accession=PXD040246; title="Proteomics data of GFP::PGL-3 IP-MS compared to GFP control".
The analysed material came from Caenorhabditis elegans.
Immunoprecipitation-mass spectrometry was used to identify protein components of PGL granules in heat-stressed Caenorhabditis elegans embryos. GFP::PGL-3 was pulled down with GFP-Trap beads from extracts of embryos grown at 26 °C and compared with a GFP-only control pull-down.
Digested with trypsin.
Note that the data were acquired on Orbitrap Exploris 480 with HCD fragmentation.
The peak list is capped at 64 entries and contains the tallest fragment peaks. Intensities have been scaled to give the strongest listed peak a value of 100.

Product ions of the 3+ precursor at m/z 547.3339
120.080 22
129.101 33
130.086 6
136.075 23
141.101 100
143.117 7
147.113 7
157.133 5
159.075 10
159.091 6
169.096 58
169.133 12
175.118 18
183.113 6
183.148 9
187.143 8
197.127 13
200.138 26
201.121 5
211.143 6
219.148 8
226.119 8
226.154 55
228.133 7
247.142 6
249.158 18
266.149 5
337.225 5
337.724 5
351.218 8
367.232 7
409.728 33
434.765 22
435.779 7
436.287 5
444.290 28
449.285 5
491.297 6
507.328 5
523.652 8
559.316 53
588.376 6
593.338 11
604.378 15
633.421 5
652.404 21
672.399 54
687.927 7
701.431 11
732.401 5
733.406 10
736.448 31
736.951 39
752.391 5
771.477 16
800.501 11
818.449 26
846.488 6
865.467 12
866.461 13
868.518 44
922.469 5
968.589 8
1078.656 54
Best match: APPAPKPIPVIN(deam)GVLR
Confidence: very high, 99%
Elemental formula: C77H130N20O19; Theoretical neutral mass: 1638.9821 Da; Matched intensity: 61%; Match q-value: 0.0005; Protein match: Protein sumv-2 (sumv-2, Q22992); Protein positions: 307-322; Organism: Caenorhabditis elegans; Precursor neutral mass: 1638.980 Da; Stretches of unproven order: P5-K6, P7-I8, P9-V10, G13-L15
Assignments:
- y1, 175.118
- y4, 444.290
- y5, 559.316
- y6, 672.399
- y8, 868.518
- y8++, 434.765
- y10, 1078.656
- y12++, 652.404
- y13++, 687.927
- y14++, 736.448
- y15+++, 523.652
- b2, 169.096
- b3, 266.149
- b10, 968.589
- a2, 141.101
- int. PV-CO, 169.133
- int. PI-CO, 183.148
- int. PV, 197.127
- int. PI, 211.143
- int. PK, 226.154
- int. PKPI, 436.287
- int. PPAPK, 491.297
- int. PAPKPI, 604.378
- y14++ isotope, 736.951